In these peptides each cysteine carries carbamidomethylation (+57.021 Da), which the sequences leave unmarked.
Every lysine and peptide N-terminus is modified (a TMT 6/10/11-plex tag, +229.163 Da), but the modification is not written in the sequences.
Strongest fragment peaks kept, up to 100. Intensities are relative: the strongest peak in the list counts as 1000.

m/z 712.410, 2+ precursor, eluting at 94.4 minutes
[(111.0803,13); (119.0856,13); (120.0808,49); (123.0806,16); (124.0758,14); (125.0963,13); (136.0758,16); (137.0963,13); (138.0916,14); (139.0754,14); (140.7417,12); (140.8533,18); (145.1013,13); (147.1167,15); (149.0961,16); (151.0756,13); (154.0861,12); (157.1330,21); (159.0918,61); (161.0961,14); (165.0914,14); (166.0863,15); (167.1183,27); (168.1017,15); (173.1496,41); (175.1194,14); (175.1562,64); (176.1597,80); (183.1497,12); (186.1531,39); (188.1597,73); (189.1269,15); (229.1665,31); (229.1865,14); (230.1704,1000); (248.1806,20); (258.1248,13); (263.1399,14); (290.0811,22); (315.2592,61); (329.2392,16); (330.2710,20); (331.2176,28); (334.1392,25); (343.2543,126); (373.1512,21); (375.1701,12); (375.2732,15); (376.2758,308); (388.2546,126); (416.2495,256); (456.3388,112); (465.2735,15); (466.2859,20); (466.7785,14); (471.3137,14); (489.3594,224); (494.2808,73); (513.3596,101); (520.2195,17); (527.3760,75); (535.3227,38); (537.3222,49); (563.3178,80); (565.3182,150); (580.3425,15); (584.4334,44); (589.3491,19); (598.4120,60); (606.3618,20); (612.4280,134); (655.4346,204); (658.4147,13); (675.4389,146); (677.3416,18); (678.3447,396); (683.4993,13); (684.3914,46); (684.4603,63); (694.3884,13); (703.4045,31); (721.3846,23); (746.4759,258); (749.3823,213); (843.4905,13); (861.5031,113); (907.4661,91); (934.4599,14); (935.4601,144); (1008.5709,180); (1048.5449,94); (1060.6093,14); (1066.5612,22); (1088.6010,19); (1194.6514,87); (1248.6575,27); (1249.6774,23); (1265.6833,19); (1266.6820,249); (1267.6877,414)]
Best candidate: WFDAWLK 99%
Modifications: only the fixed ones
Formula: C66[13C]8H104N12[15N]2O14
Intensity explained: 55%
Cleavages seen: 6 of 6
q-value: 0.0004
Protein match: Xaa-Pro dipeptidyl-peptidase C-terminal domain-containing protein (Synpcc7942_0594, Q31QP3)
Protein's organism: Synechococcus elongatus
Observed mass: 1422.805 Da
Order not fixed by the main ion series: none
Labelled peaks: 376.2758: y1, 489.3594: y2, 675.4389: y3, 746.4759: y4, 861.5031: y5, 1008.5709: y6, 416.2495: b1, 563.3178: b2, 678.3447: b3, 749.3823: b4, 935.4601: b5, 1048.5449: b6, 658.4147: y3-NH3, 843.4905: y5-H2O, 388.2546: a1, 535.3227: a2, 721.3846: a4, 907.4661: a5, 703.4045: precursor-H2O++, 334.1392: FDA internal, 373.1512: DAW internal, 520.2195: FDAW internal, 120.0808: imm F, 159.0918: imm W, 230.1704: tag ion

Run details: Organism: Synechococcus elongatus PCC 7942 = FACHB-805. Sample details: strain: PCC 7942; time: dusk; extract: soluble supernatant fraction. Proteins were cut into peptides with trypsin. Mass spectrometer Orbitrap Fusion Lumos, fragmentation HCD.